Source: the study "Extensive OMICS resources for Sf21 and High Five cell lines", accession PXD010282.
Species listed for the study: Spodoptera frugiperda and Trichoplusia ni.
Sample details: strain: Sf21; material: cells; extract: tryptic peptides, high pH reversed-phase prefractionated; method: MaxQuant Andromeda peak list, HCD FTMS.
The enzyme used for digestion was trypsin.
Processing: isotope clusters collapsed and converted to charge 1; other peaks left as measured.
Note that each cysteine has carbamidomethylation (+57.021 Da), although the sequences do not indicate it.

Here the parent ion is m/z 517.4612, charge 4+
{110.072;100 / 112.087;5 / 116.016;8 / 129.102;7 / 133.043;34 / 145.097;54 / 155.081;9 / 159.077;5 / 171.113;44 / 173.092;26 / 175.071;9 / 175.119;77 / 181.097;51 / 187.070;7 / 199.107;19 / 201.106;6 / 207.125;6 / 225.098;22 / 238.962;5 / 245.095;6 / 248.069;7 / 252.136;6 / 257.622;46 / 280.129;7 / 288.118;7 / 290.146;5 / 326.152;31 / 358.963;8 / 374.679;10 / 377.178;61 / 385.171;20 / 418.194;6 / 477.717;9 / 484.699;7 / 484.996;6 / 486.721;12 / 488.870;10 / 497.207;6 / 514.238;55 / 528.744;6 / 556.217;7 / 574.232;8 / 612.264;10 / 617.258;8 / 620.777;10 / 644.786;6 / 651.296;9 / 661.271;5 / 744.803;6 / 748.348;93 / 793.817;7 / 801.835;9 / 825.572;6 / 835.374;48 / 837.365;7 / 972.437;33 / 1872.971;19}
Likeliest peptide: M[+15.9949]PTADSCANMHSPHHSDR
Estimated confidence: 95%
Modified residues: oxidation on M1
Elemental formula: C80H123N29O30S3
Precursor error: +0.2 ppm
Explained intensity: 83%
Bonds covered: 10 of 17
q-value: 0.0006
Residues the ladder does not order: M1-P2, T3-C7, A8-M10
Fragment assignments:
y1 +R	175.119
y2 +D	290.146
y3 +S	377.178
y4 +H	514.238
y4(2+)	257.622
y5 +H	651.296
y5(2+)	326.152
y6 +P	748.348
y6(2+)	374.679
y7 +S	835.374
y7(2+)	418.194
y8 +H	972.437
y8(2+)	486.721
y11(2+) +ANM	644.786
b2 +M[+15.9949]P	245.095
y4-NH3	497.207
y8-H2O(2+)	477.717
b2-CH4SO	181.097
int. TA-CO	145.097
int. TA-H2O	155.081
int. AD-CO	159.077
int. PT-CO	171.113
int. TA	173.092
int. AD	187.070
int. PT	199.107
int. HS	225.098
int. SC	248.069
int. TAD	288.118
int. PTAD	385.171
imm H	110.072
imm R-NH3	112.087
imm C(cam)	133.043